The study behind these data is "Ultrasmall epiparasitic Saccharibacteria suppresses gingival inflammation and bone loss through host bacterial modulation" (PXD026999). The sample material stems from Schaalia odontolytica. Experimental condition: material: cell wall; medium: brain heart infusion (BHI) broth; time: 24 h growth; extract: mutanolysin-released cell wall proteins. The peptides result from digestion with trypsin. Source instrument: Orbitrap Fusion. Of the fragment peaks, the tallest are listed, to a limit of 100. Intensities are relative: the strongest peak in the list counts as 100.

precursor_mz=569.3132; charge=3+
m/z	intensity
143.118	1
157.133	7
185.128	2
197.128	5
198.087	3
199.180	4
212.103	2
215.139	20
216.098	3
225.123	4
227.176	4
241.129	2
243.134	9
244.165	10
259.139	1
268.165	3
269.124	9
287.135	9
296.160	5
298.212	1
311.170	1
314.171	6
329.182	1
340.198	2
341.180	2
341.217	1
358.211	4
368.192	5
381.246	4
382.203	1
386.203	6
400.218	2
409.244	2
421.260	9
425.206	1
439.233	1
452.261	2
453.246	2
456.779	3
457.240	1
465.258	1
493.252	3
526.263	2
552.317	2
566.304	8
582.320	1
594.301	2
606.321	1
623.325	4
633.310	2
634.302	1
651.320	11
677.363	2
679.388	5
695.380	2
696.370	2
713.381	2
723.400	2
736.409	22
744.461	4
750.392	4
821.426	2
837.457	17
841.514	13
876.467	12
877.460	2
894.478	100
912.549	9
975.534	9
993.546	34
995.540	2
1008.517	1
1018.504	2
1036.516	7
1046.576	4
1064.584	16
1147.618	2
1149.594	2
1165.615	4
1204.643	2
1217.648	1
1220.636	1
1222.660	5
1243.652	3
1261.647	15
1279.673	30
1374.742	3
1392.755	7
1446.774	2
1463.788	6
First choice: ELAIGGTAVGTGLNAHPK (confidence 99%)
Mods: none | Precursor error: +1.1 ppm | Intensity explained: 69% | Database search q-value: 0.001 | Order not shown by the fragments: E1-L2, G6-T7, A15-H16, P17-K18
Interpreted peaks:
  244.165 y2+ +PK
  452.261 y4+ +AH
  566.304 y5+ +N
  679.388 y6+ +L
  340.198 y6++
  736.409 y7+ +G
  837.457 y8+ +T
  894.478 y9+ +G
  993.546 y10+ +V
  1064.584 y11+ +A
  1222.660 y13+ +GT
  1279.673 y14+ +G
  1392.755 y15+ +I
  1463.788 y16+ +A
  243.134 b2+ +EL
  314.171 b3+ +A
  713.381 b8+
  876.467 y9-H2O+
  877.460 y9-NH3+
  439.233 y9-NH3++
  975.534 y10-H2O+
  1046.576 y11-H2O+
  1147.618 y12-H2O+
  1204.643 y13-H2O+
  1374.742 y15-H2O+
  1446.774 y16-NH3+
  723.400 y16-H2O++
  225.123 b2-H2O+
  296.160 b3-H2O+
  409.244 b4-H2O+
  215.139 a2+
  157.133 LA-CO internal
  185.128 LA internal
  198.087 GGT-H2O internal
  216.098 GGT internal
  287.135 GGTA internal
  298.212 LAI internal
  329.182 IGGT internal
  386.203 TGLN internal